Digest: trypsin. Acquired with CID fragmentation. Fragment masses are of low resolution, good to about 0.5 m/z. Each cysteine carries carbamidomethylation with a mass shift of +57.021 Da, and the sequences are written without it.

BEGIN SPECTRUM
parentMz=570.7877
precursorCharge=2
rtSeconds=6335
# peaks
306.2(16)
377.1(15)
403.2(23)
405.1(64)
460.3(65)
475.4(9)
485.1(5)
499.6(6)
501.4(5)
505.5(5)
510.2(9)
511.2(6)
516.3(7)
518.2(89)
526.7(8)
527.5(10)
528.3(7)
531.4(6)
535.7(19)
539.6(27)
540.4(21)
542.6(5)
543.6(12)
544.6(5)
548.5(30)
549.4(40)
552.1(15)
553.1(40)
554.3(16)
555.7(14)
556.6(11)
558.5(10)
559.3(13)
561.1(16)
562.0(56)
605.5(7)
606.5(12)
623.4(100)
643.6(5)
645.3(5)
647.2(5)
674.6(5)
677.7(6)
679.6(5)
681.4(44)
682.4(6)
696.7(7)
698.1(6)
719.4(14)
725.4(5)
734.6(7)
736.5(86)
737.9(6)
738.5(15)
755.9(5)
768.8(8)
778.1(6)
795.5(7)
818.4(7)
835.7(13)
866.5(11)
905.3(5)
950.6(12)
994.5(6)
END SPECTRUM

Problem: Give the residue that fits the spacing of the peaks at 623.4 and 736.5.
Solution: That is a gap of 113.1, so it matches leucine or isoleucine (L/I) (residue mass 113.1).

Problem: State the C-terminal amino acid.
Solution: Lysine, symbol K.

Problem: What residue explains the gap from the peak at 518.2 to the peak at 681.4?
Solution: Observed 163.2, residue mass 163.1, matched to tyrosine (Y).

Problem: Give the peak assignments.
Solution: 623.4 (y6+), 518.2 (b4+), 736.5 (y7+), 460.3 (y5+), 405.1 (b3+), 562.0 (prec-H2O++), 681.4 (b5+), 403.2 (y4+), 306.2 (b2+), 377.1 (a3+), 738.5 (b6+), 719.4 (y7-NH3+), 835.7 (y8+), 950.6 (y9+), 866.5 (b8+), 818.4 (y8-NH3+), 795.5 (b7+), 994.5 (b9+), 682.4 (b5+ 13C)

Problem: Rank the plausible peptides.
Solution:
  (+43.01)-FDVIYGGAQK | 0.90